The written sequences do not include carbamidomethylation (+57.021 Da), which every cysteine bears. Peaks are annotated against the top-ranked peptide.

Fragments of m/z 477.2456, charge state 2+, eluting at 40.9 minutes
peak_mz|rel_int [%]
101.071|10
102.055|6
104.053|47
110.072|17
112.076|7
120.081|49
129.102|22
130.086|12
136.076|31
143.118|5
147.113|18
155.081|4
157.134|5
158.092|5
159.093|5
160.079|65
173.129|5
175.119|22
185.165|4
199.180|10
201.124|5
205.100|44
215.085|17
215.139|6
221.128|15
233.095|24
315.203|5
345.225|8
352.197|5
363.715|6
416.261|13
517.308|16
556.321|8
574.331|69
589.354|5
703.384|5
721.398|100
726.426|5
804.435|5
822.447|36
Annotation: y7 (721.398); y6 (574.331); imm. F (120.081); imm. M (104.053); a2 (205.100); y8 (822.447); b2 (233.095); y1 (175.119); b2-H2O (215.085); y5 (517.308); y4 (416.261); y6-H2O (556.321); y3 (345.225); y7-H2O^2 (352.197); y7-H2O (703.384); y8-H2O (804.435); y1-NH3 (158.092)
Assignment: MTFGTAGLR
Reliability: near certain
Modifications: none
Calculated monoisotopic mass: 952.4800 Da
Precursor error: -3.6 ppm
Taxon: Homo sapiens
Measured neutral mass: 952.477 Da

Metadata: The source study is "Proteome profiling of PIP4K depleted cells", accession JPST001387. The sample originates from Homo sapiens. The sample: strain: U2OS; material: cells. Protease used: trypsin. These spectra were measured on Q Exactive.